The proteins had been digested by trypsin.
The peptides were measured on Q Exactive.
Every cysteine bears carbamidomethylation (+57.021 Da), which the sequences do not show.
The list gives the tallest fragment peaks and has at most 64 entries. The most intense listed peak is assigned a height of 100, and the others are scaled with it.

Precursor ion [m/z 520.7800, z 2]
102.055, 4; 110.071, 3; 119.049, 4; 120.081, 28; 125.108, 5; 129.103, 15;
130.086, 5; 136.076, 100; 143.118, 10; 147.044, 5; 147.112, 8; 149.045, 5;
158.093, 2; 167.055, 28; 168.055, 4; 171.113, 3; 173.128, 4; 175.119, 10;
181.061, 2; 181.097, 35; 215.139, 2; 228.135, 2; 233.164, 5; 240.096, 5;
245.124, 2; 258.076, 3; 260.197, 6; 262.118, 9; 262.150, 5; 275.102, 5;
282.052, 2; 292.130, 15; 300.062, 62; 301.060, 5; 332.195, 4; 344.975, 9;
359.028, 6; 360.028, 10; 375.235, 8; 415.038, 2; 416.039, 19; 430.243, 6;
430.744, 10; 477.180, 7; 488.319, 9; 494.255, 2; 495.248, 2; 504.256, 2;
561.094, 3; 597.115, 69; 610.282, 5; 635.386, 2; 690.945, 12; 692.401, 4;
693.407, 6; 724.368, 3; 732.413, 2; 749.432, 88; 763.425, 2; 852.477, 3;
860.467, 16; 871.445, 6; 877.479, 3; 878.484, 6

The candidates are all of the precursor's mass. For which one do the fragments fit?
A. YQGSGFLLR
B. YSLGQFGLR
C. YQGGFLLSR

It is C, YQGGFLLSR. Totals of matched b and y ions: 5 for A, 2 for B and 9 for C.

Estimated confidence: 0.99
Peak annotations:
mz,ion
120.081,F immonium
136.076,Y immonium
158.093,y1-NH3
175.119,y1
245.124,y2-NH3
262.118,internal GGF
262.150,y2
275.102,b2-NH3
292.130,b2
375.235,y3
430.243,y8-H2O^2
488.319,y4
635.386,y5
692.401,y6
732.413,y7-NH3
749.432,y7
860.467,y8-NH3
877.479,y8